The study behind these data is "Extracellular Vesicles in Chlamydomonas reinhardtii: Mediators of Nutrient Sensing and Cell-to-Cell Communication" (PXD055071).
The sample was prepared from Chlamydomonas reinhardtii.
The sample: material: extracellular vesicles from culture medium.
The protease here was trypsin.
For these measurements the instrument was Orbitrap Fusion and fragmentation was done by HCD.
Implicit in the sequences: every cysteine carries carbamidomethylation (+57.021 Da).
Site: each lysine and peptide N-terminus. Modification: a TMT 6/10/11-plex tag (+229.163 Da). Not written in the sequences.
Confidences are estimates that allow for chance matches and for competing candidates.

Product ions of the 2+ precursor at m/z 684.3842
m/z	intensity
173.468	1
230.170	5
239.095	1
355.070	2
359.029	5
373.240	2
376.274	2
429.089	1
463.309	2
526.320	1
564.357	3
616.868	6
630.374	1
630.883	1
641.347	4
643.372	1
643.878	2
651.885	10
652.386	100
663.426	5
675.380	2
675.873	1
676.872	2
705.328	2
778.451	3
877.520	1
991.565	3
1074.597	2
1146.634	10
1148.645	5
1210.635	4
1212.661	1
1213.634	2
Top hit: M(ox)NVDVTSK (prob. 90%)
Mods: oxidation on M1
Calculated monoisotopic mass: 1366.7532 Da
Error: +0.5 ppm
Explained intensity: 69%
Backbone bonds with an ion: 7 of 7
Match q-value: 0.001
Residues the ladder does not order: none
Annotated peaks: 652.386 (precursor-64^2), 663.426 (y4), 230.170 (whole tag), 641.347 (b4-64), 778.451 (y5), 991.565 (y7), 564.357 (y3), 463.309 (y2), 376.274 (y1), 675.380 (precursor-18^2), 675.873 (precursor-17^2), 877.520 (y6), 526.320 (b3-64)